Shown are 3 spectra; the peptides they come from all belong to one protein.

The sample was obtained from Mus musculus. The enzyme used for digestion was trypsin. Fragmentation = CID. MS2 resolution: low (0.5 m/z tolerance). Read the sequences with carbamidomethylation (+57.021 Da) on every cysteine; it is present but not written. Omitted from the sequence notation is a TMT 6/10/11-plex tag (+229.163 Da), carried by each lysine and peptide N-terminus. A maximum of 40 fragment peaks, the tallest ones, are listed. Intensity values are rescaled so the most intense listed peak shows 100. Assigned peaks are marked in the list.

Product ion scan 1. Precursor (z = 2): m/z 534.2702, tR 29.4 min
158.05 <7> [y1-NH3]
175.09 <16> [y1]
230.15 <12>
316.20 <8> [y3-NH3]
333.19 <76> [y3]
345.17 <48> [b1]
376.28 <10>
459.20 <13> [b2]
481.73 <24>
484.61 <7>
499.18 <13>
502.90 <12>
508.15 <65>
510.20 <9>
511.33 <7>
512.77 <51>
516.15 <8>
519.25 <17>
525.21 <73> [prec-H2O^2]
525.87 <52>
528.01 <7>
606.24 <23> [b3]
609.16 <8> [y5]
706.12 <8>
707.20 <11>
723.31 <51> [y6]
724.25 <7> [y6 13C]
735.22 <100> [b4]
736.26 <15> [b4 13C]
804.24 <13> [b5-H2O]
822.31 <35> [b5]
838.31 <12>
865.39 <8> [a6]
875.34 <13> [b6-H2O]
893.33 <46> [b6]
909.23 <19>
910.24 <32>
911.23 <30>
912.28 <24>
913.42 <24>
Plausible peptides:
1) DNFESAR [99%]

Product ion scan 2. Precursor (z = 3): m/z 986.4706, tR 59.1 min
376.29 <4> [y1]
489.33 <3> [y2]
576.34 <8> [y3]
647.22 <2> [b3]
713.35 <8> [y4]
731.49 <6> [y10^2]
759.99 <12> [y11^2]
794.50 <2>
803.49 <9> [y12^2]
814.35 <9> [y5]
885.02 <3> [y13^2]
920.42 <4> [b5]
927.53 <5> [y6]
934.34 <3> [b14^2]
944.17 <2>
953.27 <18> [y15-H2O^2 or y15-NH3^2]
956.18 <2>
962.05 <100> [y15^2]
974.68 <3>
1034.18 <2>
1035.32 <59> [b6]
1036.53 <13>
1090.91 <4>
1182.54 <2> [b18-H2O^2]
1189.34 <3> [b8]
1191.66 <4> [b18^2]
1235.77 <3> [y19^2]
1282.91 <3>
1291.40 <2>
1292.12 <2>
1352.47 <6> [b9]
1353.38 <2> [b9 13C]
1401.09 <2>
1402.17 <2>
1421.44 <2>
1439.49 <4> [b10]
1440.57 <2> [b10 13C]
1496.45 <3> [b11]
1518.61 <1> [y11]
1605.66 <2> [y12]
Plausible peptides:
1) EQCICDPGYSGPNCYLTHSLK [99%]

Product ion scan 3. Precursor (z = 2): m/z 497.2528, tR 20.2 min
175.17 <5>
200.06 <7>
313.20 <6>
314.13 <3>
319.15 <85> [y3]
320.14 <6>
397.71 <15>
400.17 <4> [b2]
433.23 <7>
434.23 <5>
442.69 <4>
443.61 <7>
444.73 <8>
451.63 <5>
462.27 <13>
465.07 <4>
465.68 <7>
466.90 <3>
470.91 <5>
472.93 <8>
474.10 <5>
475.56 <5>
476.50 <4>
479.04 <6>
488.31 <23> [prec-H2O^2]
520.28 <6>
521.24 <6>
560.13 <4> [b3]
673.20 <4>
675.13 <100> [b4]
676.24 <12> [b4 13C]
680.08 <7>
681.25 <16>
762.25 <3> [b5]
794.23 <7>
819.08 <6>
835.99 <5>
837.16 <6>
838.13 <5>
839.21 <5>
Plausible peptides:
1) GICDSGR [90%]

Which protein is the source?
Reelin (Reln, Q60841).